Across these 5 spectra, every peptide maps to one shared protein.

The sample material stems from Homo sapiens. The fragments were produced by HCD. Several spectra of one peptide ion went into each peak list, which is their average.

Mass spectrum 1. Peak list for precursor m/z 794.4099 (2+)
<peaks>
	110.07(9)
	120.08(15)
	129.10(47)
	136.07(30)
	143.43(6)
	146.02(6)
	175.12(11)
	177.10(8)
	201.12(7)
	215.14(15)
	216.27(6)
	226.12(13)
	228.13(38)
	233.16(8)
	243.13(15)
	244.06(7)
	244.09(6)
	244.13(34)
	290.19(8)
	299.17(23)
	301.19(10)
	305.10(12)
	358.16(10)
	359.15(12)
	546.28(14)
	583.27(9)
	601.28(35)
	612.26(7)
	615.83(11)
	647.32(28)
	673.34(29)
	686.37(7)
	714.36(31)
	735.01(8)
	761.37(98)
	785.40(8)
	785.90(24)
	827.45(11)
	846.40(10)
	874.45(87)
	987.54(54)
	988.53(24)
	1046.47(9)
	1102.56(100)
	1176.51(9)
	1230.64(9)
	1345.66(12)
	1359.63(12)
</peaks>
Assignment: IEDKDLINTANWR
Estimated confidence: very high
Peak identities:
y1	175.12
a2	215.14
internal-IN	228.13
b2	243.13
internal-DK	244.13
b3	358.16
internal-DKD	359.15
y4	546.28
b5-H2O	583.27
b5	601.28
y10++	615.83
y5	647.32
y11++	673.34
a6	686.37
b6	714.36
y6	761.37
parent-H2O++	785.40
parent-NH3++	785.90
b7	827.45
y7	874.45
y8	987.54
y8 iso1	988.53
y9	1102.56
y10	1230.64
y11	1345.66

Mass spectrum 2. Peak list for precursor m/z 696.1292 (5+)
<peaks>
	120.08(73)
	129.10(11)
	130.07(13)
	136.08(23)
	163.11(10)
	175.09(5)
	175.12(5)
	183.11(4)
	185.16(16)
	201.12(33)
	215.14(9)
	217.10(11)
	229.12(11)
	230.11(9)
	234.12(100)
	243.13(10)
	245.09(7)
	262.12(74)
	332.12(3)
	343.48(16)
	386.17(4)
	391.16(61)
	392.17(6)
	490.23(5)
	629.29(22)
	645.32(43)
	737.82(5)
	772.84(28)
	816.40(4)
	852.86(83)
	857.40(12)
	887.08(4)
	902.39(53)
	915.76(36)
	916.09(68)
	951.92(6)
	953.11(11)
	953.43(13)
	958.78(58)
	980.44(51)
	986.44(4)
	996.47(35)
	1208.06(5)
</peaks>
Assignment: NFEVLESSRPGTTVGVVC[+57.0215]ATDRDEPDTMHTR
Estimated confidence: very high
Peak identities:
F immonium	120.08
y1	175.12
internal-TV-H2O	183.11
internal-TV	201.12
internal-LE-CO	215.14
internal-EV	229.12
a2	234.12
internal-LE	243.13
b2-NH3	245.09
b2	262.12
b3	391.16
b3 iso1	392.17
b4	490.23
y10++	629.29
y5	645.32
y13++	772.84
y14++	852.86
y7	857.40
y15++	902.39
y25+++	915.76
y25+++ iso1	916.09
y16++	951.92
y26+++	958.78
y17++	980.44
y8	986.44
y27+++	996.47
y22++	1208.06

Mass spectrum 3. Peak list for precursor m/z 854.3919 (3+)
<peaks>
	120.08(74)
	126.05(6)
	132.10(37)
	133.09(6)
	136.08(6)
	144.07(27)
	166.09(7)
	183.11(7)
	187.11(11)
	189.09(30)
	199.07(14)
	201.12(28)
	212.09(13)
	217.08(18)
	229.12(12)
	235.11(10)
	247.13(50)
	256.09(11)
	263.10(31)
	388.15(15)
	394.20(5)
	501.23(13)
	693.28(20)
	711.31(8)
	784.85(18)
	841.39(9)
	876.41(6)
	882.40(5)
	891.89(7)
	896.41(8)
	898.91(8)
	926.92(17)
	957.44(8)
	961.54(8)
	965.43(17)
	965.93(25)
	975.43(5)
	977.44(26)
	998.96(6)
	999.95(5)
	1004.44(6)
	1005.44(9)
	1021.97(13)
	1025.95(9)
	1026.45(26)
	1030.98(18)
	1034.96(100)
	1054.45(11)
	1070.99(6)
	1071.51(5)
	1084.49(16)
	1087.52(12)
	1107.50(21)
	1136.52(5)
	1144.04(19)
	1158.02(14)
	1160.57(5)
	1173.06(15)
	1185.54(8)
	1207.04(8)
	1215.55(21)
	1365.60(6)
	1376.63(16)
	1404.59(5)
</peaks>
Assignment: DTGNLFC[+57.0215]TRPVDREEYDVFDL
Estimated confidence: very high
Peak identities:
F immonium	120.08
y1	132.10
Y immonium	136.08
a2	189.09
b2-H2O	199.07
b2	217.08
y2-H2O	229.12
internal-FD-CO	235.11
y2	247.13
b3-H2O	256.09
internal-FD	263.10
b4	388.15
y3	394.20
b5	501.23
y15++	957.44
b16++	977.44
y16-H2O++	1021.97
b17-H2O++	1025.95
b17-NH3++	1026.45
y16++	1030.98
b17++	1034.96
b18++	1084.49
y17++	1087.52
b19++	1158.02
y19++	1173.06
y9	1185.54
b20-NH3++	1207.04
b12	1376.63

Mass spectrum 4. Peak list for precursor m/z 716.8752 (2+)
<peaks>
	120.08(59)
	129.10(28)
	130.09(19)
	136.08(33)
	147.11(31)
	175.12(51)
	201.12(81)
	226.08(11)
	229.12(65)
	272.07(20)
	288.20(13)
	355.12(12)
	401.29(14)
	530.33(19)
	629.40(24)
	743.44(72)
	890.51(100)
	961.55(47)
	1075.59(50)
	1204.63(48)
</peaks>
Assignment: VEENAFNVEILR
Estimated confidence: very high
Peak identities:
F immonium	120.08
y1	175.12
a2	201.12
b2	229.12
y2	288.20
y3	401.29
y4	530.33
y5	629.40
y6	743.44
y7	890.51
y8	961.55
y9	1075.59
y10	1204.63

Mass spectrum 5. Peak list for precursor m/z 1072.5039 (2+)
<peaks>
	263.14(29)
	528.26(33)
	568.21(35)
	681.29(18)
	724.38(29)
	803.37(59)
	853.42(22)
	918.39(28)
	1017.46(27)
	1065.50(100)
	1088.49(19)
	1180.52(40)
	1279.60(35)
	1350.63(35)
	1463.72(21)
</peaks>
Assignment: MGYTDILAVDPDEPVHGAPF
Estimated confidence: very high
Peak identities:
y2	263.14
y5	528.26
b5	568.21
b6	681.29
y7	724.38
y8	853.42
y10	1065.50
y11	1180.52
y12	1279.60
y13	1350.63
y14	1463.72

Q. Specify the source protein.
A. Desmocollin-3 (DSC3, Q14574).

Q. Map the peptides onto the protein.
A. DTGNLFCTRPVDREEYDVFDL (191-211), NFEVLESSRPGTTVGVVCATDRDEPDTMHTR (249-279), VEENAFNVEILR (364-375), IEDKDLINTANWR (378-390), MGYTDILAVDPDEPVHGAPF (589-608).

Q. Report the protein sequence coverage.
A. Residue count: 97 covered of 896 total (11%).